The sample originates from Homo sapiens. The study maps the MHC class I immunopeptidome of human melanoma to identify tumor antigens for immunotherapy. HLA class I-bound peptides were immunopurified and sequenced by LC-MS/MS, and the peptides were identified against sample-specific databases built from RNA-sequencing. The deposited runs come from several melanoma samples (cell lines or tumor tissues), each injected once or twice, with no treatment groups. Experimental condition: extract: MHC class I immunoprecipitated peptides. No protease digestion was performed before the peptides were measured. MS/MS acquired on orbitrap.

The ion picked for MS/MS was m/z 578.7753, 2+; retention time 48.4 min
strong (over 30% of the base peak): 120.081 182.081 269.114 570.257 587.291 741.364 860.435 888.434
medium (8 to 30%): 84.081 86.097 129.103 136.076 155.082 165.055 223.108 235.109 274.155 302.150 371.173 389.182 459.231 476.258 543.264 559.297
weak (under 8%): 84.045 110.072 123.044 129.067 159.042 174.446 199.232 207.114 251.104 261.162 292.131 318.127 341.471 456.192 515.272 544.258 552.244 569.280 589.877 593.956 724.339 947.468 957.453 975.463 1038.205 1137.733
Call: RSNTQPGFSY [99%]
Modifications: none
Molecular formula: C50H73N15O17
Theoretical neutral mass: 1155.5309 Da
Explained intensity: 81%
Bond coverage: 5 of 9
From protein: E3 ubiquitin-protein ligase MARCHF7 (MARCHF7, Q9H992)
Protein positions: 235-244
Order not fixed by the main ion series: R1-T4, P6-G7
Fragment matches: 182.081 y1; 269.114 y2; 570.257 y5; 459.231 b4; 587.291 b5; 741.364 b7; 888.434 b8; 975.463 b9; 251.104 y2-18; 552.244 y5-18; 569.280 b5-18; 724.339 b7-17; 957.453 b9-18; 559.297 a5; 860.435 a8; 947.468 a9; 155.082 int. PG; 207.114 int. FS-28; 235.109 int. FS; 292.131 int. GFS; 302.150 int. PGF; 389.182 int. PGFS; 84.045 Q-17 immonium; 120.081 F immonium; 136.076 Y immonium